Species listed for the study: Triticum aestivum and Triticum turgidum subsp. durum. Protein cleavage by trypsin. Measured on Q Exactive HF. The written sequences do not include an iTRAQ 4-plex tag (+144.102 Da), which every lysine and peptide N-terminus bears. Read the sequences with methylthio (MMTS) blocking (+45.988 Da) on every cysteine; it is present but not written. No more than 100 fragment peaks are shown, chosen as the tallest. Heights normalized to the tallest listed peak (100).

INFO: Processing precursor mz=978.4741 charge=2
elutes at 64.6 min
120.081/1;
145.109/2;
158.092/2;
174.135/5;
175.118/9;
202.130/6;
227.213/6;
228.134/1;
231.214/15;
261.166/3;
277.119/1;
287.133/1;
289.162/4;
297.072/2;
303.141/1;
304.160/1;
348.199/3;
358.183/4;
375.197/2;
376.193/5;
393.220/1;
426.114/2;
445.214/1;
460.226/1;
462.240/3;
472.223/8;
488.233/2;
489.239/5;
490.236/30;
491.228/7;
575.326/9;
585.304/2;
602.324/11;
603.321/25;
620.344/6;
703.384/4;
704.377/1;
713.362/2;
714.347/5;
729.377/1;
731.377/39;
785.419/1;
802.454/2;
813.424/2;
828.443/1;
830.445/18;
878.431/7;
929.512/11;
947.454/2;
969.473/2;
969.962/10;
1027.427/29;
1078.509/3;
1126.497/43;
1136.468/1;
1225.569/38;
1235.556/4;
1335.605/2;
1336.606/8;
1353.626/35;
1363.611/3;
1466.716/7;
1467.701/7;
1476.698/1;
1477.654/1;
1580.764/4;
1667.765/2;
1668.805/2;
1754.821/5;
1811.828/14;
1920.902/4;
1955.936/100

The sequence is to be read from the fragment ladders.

With a charge of 2+, the precursor at m/z 978.4741 amounts to 1954.934 Da as a neutral molecule.

y series, reading in from the C-terminus, initial value water plus a proton (19.018):
y1 175.118: +156.100 = R
y2 304.160: +129.042 = E
y3 375.197: +71.037 = A
y4 489.239: +114.042 = N
y5 602.324: +113.085 = L/I
y7 878.431: +276.107 = a gap that fits E + F (order open)
y8 1027.427: +148.996 = C(+45.99)
y9 1126.497: +99.070 = V
y11 1353.626: +227.129 = a gap that fits A + R, or L/I + N, or Q + V (order open)
y12 1466.716: +113.090 = L/I
y? 1754.821: +288.105 = an unresolved gap
Intact peptide (MH+) less the final y ion: 201.12 = G with the terminal +144.10

From the N-terminus, the b series, with one proton (1.007) as its origin:
b1 202.130: +201.123 = G with the terminal +144.10
b2 289.162: +87.032 = S
b3 376.193: +87.031 = S
b4 490.236: +114.043 = N
b5 603.321: +113.085 = L/I
b6 731.377: +128.056 = Q
b7 830.445: +99.068 = V
b8 929.512: +99.067 = V
b9 1078.509: +148.997 = C(+45.99)
b10 1225.569: +147.060 = F
b12 1467.701: +242.132 = a gap that fits E + L/I (order open)

The complement of y 602.324 lies 129.06 from b 1225.569: E

The matched peptide is GSSNLQVVCFEINAER, calculated mass 1954.936 Da. These steps cannot tell L from I.

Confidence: 0.99
Identified fragments:
120.08	immonium F
145.11	intact tag
158.09	y1-17
174.14	a1
175.12	y1
202.13	b1
228.13	int NL
261.17	a2
277.12	int FE
287.13	y2-17
289.16	b2
297.07	int CF
304.16	y2
348.20	a3
358.18	b3-18
375.20	y3
376.19	b3
426.11	int CFE
462.24	a4
472.22	b4-18
489.24	y4
490.24	b4
575.33	a5
585.30	b5-18
602.32	y5
603.32	b5
703.38	a6
713.36	b6-18
714.35	b6-17
731.38	b6
802.45	a7
813.42	b7-17
830.45	b7
878.43	y7
929.51	b8
969.47	parent-18^2
969.96	parent-17^2
1027.43	y8
1078.51	b9
1126.50	y9
1225.57	b10
1335.61	y11-18
1336.61	b11-18
1353.63	y11
1466.72	y12
1467.70	b12
1754.82	y15
1955.94	parent